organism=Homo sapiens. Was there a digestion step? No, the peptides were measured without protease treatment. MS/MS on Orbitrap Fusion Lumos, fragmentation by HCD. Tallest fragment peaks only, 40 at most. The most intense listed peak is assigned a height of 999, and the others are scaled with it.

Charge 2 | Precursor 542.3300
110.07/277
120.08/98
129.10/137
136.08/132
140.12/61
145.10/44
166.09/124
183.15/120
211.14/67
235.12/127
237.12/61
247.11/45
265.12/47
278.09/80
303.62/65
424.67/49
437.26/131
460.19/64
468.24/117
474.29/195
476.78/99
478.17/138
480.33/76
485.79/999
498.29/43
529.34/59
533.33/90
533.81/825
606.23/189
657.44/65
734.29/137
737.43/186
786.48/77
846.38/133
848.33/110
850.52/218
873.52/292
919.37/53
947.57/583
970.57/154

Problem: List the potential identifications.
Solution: IPSEKQRLI
How sure: near certain

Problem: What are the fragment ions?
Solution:
m/z 485.79: y(8)(2+)
m/z 533.81: prec-17(2+)
m/z 873.52: y(7)
m/z 970.57: y(8)
m/z 437.26: y(7)(2+)
m/z 183.15: a(2)
m/z 476.78: b(8)(2+)
m/z 533.33: prec-18(2+)
m/z 786.48: y(6)
m/z 211.14: b(2)
m/z 657.44: y(5)
m/z 529.34: y(4)

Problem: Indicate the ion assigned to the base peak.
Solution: m/z: 485.79 | Ion: y(8)(2+) | Description: the last 8 residues (PSEKQRLI), charge 2+

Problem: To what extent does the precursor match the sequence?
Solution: Referenced to the computed m/z of 542.3297, the error is +0.6 ppm.

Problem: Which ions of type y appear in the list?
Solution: y4, y5, y6, y7 and y8.